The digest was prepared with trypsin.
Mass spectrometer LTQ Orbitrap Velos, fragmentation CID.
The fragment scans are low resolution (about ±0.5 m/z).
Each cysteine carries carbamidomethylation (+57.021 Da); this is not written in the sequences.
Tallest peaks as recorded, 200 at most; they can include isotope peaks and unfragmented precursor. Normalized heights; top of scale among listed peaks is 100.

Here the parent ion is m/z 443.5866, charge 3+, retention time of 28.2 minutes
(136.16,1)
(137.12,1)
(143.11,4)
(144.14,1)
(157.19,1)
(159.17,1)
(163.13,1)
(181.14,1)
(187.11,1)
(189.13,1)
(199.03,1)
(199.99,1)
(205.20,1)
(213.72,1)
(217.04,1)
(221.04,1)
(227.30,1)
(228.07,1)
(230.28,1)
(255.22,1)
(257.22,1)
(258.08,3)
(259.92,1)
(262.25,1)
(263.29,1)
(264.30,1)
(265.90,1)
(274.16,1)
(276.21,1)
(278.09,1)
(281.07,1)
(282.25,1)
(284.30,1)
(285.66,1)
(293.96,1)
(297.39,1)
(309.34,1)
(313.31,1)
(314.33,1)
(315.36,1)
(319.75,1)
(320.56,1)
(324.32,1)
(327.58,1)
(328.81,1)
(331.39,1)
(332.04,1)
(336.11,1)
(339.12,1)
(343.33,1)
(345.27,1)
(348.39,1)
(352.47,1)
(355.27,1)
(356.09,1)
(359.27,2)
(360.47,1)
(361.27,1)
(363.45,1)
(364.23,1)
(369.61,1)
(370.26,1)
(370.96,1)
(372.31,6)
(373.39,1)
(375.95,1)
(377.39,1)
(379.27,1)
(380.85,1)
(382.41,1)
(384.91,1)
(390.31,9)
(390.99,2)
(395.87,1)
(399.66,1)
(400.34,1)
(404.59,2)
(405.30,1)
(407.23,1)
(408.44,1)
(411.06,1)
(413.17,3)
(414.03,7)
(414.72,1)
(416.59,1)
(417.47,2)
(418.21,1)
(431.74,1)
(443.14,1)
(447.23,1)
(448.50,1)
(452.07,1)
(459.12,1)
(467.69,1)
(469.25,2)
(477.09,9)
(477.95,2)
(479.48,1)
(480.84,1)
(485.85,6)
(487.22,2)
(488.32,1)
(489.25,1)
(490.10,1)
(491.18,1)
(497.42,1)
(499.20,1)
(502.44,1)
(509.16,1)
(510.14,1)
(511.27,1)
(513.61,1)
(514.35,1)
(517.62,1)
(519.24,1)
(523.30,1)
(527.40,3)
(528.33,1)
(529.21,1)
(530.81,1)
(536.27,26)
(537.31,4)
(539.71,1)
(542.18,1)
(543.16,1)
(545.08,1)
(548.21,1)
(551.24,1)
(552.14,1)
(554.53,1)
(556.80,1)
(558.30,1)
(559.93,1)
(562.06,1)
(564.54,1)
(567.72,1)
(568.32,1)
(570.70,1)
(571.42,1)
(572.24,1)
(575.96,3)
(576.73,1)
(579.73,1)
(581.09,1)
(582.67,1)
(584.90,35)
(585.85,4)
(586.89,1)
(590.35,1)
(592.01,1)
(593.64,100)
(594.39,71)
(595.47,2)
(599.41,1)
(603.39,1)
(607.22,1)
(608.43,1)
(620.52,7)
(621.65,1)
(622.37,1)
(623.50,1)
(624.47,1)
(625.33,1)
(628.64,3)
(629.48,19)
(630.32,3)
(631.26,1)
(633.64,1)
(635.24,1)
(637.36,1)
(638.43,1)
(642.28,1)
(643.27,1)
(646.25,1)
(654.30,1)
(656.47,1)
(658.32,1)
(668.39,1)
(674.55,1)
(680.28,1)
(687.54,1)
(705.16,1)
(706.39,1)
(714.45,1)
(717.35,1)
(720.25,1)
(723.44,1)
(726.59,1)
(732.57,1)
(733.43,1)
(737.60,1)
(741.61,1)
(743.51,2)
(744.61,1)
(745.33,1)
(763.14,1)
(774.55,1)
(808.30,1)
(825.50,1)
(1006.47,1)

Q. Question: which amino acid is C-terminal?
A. Arginine (R)

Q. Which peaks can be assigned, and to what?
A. 527.40 (y4) | 372.31 (y6++) | 485.85 (y8++) | 536.27 (y9++) | 593.64 (y10++) | 629.48 (y11++) | 143.11 (b2) | 258.08 (b3) | 477.09 (y8-H2O++) | 584.90 (y10-H2O++) | 390.31 (y10-H2O+++) | 620.52 (y11-H2O++) | 528.33 (y4 isotope)

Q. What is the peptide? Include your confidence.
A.
1. AADTQVSETLK[Label:2H(4)]R[Label:13C(6)]	99%

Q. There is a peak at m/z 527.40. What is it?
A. That peak, m/z 527.40, is y4: the last 4 residues (TLKR), charge 1+.

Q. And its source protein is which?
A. Stalled ribosome sensor GCN1 (GCN1, Q92616), residues 2 to 13.